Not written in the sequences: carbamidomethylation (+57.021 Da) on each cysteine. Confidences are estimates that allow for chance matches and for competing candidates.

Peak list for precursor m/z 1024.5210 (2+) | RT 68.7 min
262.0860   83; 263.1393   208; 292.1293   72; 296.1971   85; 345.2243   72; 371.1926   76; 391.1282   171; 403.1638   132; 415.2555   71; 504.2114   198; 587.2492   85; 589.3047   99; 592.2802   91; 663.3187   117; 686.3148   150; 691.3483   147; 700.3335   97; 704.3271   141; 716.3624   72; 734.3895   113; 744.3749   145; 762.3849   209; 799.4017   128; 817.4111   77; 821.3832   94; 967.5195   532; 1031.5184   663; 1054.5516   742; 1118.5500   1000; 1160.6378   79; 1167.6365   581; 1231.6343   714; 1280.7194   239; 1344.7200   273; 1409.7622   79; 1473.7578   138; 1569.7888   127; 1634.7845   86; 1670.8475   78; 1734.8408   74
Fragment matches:
345.2243 → y3+
821.3832 → y7+
1031.5184 → y9+
1118.5500 → y10+
1231.6343 → y11+
1344.7200 → y12+
1473.7578 → y13+
1734.8408 → y15+
415.2555 → b4+
704.3271 → b6+
817.4111 → b7+
967.5195 → y9-CH4SO+
1054.5516 → y10-CH4SO+
1167.6365 → y11-CH4SO+
1280.7194 → y12-CH4SO+
1409.7622 → y13-CH4SO+
1569.7888 → y14-CH4SO+
1670.8475 → y15-CH4SO+
296.1971 → b3-H2O+
686.3148 → b6-H2O+
799.4017 → b7-H2O+
262.0860 → internal-TC
391.1282 → internal-TCE
403.1638 → internal-CEI
504.2114 → internal-ITCE
Leading candidate: VTITCEIISPIAM(ox)EEGLR
How sure: confident, 99%
Chemical formula: C87H150N22O30S2 | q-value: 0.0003

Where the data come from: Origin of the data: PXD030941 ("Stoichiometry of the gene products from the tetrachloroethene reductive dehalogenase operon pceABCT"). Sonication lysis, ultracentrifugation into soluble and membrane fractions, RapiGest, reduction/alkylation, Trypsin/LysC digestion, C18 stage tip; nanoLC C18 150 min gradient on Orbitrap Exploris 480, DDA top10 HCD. Proteolysis: trypsin. Measured on Orbitrap Exploris 480.